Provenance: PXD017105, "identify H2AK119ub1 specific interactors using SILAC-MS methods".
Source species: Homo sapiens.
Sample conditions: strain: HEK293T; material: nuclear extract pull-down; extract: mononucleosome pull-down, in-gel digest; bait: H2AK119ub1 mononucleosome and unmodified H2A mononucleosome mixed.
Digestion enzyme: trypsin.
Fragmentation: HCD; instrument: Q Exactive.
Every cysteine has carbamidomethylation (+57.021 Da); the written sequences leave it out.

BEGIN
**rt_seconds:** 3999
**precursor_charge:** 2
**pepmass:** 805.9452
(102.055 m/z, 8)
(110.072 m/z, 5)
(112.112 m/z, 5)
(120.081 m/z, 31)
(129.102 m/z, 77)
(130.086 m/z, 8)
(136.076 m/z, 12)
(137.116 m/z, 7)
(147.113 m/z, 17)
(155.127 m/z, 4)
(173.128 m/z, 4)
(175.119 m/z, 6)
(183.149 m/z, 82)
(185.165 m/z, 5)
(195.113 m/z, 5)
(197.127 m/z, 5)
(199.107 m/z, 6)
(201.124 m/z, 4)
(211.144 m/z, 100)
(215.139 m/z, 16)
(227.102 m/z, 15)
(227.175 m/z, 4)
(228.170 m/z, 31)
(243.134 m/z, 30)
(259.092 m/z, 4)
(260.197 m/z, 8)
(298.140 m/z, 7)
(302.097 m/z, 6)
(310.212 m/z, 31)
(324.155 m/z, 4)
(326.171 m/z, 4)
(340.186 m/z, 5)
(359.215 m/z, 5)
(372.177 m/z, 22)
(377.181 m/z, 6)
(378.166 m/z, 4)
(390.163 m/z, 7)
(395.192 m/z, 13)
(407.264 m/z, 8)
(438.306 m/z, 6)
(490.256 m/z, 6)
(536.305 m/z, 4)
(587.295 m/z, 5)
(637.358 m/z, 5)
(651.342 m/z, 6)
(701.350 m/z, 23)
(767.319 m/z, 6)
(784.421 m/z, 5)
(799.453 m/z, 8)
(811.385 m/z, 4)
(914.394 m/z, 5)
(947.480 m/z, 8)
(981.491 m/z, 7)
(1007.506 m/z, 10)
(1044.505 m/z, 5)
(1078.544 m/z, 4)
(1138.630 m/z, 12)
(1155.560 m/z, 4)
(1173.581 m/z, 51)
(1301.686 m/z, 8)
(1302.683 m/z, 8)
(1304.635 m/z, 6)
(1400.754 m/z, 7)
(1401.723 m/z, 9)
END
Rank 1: PIVKPEYFTEFLK [99%]
PTMs: none
Formula: C80H119N15O20
Precursor error: +0.2 ppm
Share of listed intensity explained: 67%
Protein: Nibrin (NBN, O60934)
Residues: 170-182
Organism: Homo sapiens
Order not fixed by the main ion series: P1-I2, P5-E6
Peak labels:
- 102.055: imm. E
- 120.081: imm. F
- 129.102: y1-H2O+
- 130.086: y1-NH3+
- 136.076: imm. Y
- 147.113: y1+
- 183.149: a2+
- 199.107: int(PE-CO)
- 211.144: b2+
- 227.102: int(PE)
- 228.170: int(VK)
- 260.197: y2+
- 310.212: b3+
- 378.166: int(FTE)
- 390.163: int(PEY)
- 407.264: y3+
- 438.306: b4+
- 536.305: y4+
- 587.295: y9++
- 637.358: y5+
- 651.342: y10++
- 767.319: int(PEYFTE)
- 784.421: y6+
- 947.480: y7+
- 1155.560: y9-H2O+
- 1173.581: y9+
- 1301.686: y10+
- 1302.683: y10+ 13C
- 1400.754: y11+